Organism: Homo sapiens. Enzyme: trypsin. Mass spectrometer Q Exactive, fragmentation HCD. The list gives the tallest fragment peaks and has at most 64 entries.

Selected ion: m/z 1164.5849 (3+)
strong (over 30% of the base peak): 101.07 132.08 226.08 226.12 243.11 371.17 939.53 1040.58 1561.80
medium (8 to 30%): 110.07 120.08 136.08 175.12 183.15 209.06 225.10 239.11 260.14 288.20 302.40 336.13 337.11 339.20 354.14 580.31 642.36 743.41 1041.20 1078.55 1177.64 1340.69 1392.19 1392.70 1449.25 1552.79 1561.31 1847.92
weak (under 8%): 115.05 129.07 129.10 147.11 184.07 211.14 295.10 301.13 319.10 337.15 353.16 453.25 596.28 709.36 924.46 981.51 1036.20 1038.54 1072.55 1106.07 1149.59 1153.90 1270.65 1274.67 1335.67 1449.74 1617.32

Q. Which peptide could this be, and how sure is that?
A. NQQPQINEEISHLISFC(cam)LYHTPVTPQELR
Confidence: confident
Other contenders: n/a

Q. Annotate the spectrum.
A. y1 = 175.12; y2 = 288.20; y5 = 642.36; y6 = 743.41; y8 = 939.53; y9 = 1040.58; y10 = 1177.64; y11 = 1340.69; y15 = 1847.92; y15 2+ = 924.46; y18 2+ = 1106.07; y19 2+ = 1149.59; y21 2+ = 1270.65; y23 2+ = 1392.19; y26 2+ = 1561.31; y26 3+ = 1041.20; b2 = 243.11; b3 = 371.17; b5 = 596.28; b6 = 709.36; y10-H2O 2+ = 580.31; y26-NH3 2+ = 1552.79; b2-H2O = 225.10; b2-NH3 = 226.08; b3-H2O = 353.16; b3-NH3 = 354.14; int. QP = 226.12; int. HT = 239.11; int. YH = 301.13; int. PQI = 339.20; int. PQIN = 453.25; Q immonium = 101.07; H immonium = 110.07; F immonium = 120.08; Y immonium = 136.08; y23 2+ isotope = 1392.70; y26 2+ isotope = 1561.80